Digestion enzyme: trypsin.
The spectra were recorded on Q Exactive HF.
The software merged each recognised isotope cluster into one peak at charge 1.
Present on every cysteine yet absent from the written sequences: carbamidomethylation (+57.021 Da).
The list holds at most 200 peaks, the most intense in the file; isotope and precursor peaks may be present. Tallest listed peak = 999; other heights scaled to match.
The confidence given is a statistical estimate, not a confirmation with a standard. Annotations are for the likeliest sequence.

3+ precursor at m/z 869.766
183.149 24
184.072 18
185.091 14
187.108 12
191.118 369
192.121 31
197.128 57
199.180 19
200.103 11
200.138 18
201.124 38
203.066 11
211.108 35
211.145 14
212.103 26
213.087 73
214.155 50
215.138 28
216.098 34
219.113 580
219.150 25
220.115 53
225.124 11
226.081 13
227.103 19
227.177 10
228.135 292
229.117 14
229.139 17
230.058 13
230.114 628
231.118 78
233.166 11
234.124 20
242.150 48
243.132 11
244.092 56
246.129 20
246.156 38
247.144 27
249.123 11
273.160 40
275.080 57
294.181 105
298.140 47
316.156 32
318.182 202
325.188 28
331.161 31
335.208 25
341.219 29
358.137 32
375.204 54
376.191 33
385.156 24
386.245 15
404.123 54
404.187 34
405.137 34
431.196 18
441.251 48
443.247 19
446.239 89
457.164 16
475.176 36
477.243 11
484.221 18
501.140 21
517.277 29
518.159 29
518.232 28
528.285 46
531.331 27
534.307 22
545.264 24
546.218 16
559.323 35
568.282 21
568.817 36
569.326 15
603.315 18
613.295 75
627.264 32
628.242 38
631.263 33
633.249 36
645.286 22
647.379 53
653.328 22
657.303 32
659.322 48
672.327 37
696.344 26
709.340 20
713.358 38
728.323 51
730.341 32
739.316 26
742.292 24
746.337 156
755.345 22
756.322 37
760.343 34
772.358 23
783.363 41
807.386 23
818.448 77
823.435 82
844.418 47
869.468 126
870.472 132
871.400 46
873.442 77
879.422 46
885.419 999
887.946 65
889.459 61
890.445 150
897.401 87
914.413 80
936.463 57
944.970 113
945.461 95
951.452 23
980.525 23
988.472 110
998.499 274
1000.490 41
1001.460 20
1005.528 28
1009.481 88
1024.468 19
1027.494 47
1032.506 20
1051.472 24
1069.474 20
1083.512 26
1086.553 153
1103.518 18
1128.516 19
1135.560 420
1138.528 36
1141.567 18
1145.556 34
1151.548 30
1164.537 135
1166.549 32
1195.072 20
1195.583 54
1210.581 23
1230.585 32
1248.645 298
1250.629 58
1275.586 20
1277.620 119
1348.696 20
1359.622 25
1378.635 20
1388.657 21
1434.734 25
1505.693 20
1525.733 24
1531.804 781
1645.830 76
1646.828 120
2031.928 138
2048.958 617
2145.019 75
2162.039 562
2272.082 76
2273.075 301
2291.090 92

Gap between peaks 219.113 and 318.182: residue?
The separation is 99.069, consistent with valine (V) at residue mass 99.068.

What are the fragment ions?
294.181 y2, 441.251 y3, 528.285 y4, 659.322 y5, 885.419 y7, 998.499 y8, 1135.560 y9, 568.282 y9++, 1248.645 y10, 1434.734 y12, 1531.804 y13, 1645.830 y14, 887.946 y15++, 944.970 y16++, 2048.958 y17, 2162.039 y18, 1145.556 y19++, 219.113 b2, 318.182 b3, 446.239 b4, 559.323 b5, 1359.622 b12, 936.463 y16-NH3++, 2031.928 y17-NH3, 2145.019 y18-NH3, 2272.082 y19-H2O, 2273.075 y19-NH3, 191.118 a2, 531.331 a5, 183.149 int. LP-CO, 185.091 int. PS, 187.108 int. SV, 200.138 int. VQ-CO, 211.145 int. LP, 212.103 int. NP, 214.155 int. QL-CO, 216.098 int. NE-CO, 219.150 int. FV-CO, 226.081 int. NE-H2O, 227.103 int. PE, 228.135 int. VQ, 242.150 int. QL, 244.092 int. NE, 247.144 int. FV, 275.080 int. CN, 341.219 int. VQL, 358.137 int. NEN, 375.204 int. FVQ, 404.123 int. CNE, 477.243 int. HLPE, 534.307 int. PSVLH, 739.316 int. PEMSFF, 192.121 a2 isotope, 220.115 b2 isotope, 229.139 int. VQ isotope, 1646.828 y14 isotope

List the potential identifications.
* AFVQLCNENPSVLHLPEMSFFK | firm